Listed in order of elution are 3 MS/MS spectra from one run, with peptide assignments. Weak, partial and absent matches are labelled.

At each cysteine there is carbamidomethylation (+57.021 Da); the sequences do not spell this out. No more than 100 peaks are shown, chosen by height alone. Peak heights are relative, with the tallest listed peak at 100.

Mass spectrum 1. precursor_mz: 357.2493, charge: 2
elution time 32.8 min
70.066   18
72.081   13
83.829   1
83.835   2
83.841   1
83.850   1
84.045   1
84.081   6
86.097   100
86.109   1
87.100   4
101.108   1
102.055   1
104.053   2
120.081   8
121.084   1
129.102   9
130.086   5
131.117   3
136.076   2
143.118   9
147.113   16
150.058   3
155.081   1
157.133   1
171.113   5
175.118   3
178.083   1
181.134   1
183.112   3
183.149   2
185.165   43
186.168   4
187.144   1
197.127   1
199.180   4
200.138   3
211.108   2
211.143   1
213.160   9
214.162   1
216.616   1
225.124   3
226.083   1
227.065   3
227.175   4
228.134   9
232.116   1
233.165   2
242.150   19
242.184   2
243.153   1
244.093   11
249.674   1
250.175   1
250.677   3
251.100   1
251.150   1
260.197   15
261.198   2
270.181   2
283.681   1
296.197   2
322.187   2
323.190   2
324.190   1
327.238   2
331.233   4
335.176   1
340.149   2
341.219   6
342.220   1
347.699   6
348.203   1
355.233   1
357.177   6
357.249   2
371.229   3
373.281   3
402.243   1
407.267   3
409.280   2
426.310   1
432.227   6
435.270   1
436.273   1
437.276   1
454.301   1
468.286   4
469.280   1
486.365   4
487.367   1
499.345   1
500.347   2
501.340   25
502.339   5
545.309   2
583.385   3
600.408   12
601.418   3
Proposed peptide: LVGLALK
How sure: good, 90%
Other contenders: n/a
Theoretical neutral mass: 712.4847 Da; Matched intensity: 66%; Protein: Serrate RNA effector molecule homolog (PSYICH_LOCUS1105, A0A9P0CKI7); Protein's organism: Psylliodes chrysocephalus
Identified fragments:
mz,ion
72.081,Imm-V
84.081,Imm-K-NH3
86.097,Imm-L/I
87.100,Imm-L/I isotope
101.108,Imm-K
129.102,y1-H2O
130.086,y1-NH3
143.118,internal GL-CO
147.113,y1
171.113,internal GL
185.165,a2
186.168,a2 isotope
213.160,b2
214.162,b2 isotope
242.150,internal GLA
242.184,a3
243.153,internal GLA isotope
260.197,y2
261.198,y2 isotope
270.181,b3
331.233,y3
341.219,internal VGLA
342.220,internal VGLA isotope
355.233,internal GLAL
357.249,parent 2+
426.310,y4-H2O
454.301,b5
501.340,y5
502.339,y5 isotope
583.385,y6-NH3
600.408,y6

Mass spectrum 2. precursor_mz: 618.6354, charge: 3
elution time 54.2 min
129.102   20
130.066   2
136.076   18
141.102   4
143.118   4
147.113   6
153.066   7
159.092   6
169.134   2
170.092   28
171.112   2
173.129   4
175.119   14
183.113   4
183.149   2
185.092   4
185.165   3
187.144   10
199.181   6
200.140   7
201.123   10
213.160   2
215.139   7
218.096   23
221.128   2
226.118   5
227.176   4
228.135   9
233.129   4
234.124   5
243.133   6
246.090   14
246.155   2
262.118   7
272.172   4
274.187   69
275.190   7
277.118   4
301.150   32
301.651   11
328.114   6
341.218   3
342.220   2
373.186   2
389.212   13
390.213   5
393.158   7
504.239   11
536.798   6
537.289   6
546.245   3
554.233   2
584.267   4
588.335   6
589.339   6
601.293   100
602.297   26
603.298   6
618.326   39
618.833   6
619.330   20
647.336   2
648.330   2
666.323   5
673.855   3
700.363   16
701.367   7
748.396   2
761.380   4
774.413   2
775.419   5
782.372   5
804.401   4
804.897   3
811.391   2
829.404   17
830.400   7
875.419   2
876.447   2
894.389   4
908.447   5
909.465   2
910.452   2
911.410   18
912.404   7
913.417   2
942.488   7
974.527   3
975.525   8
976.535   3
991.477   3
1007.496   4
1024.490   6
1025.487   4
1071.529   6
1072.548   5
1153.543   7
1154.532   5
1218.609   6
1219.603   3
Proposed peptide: no reliable match

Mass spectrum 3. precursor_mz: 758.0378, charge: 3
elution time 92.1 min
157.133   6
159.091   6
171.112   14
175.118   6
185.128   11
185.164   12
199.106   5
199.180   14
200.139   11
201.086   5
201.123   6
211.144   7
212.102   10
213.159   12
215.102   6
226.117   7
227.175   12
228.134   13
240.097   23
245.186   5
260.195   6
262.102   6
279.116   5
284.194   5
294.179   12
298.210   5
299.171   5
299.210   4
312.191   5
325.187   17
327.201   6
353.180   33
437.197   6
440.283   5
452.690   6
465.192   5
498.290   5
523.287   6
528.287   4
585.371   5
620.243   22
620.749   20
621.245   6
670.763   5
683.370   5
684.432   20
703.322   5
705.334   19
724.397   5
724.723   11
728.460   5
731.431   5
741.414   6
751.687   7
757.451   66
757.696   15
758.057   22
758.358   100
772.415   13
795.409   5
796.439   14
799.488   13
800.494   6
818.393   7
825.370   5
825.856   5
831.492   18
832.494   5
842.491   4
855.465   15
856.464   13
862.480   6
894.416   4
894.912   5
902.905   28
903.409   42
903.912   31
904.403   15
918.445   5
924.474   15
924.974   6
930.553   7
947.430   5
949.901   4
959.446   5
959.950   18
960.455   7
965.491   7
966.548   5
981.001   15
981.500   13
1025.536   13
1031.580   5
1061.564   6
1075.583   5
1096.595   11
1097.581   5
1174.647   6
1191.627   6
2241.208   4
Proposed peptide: not identified

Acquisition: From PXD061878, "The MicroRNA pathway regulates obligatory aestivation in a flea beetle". The analysed material came from Psylliodes chrysocephalus. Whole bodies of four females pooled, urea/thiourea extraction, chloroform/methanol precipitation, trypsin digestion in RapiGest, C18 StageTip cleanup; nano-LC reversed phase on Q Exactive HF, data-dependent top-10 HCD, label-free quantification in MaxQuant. Sample conditions: material: whole body, adult females (pool of 4). Protease: trypsin. Fragmentation by HCD.